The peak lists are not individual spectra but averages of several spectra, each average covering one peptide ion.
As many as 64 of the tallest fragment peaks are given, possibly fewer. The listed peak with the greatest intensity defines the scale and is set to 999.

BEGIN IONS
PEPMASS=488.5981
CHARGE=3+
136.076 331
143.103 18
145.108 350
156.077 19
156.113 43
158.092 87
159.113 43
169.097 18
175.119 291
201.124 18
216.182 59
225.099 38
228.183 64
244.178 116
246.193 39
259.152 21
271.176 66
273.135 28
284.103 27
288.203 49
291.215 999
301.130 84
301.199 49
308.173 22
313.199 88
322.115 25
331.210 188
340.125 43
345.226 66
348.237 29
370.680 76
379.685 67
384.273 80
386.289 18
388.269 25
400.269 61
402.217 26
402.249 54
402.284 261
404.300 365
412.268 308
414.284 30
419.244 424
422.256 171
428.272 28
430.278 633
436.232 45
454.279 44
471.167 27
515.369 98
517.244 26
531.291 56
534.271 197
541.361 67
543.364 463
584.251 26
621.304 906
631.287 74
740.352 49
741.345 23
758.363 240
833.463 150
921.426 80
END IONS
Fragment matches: y1 (175.12) | y2 (288.20) | y3 (419.24) | y4 (534.27) | y5 (621.30) | y6 (758.36) | y6²⁺ (379.69) | y7 (921.43) | b1 (244.18) | b2 (331.21) | b3 (430.28) | b4 (543.36) | y1-NH3 (158.09) | y2-NH3 (271.18) | y3-NH3 (402.22) | y4-NH3 (517.24) | y6-H2O (740.35) | y6-H2O²⁺ (370.68) | b2-H2O (313.20) | b3-H2O (412.27) | a1 (216.18) | a3 (402.28) | a4 (515.37) | int(HS) (225.10) | int(YH-CO) (273.14) | int(YH) (301.13) | int(HSD-H2O) (322.12) | int(HSD) (340.13) | int(HSDM) (471.17) | imm. Y (136.08) | whole tag (145.11) | y6-H2O+i (741.35)
Best hit: [iTRAQ4plex]-VSVIYHSDMIR (confidence 99%)
PTMs: an iTRAQ 4-plex tag on the N-terminus
Formula: C62[13C]3H106N17[15N]O18S
Order taken from the database: none

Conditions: The sample material stems from Plasmodium falciparum. Method used for fragmentation: HCD.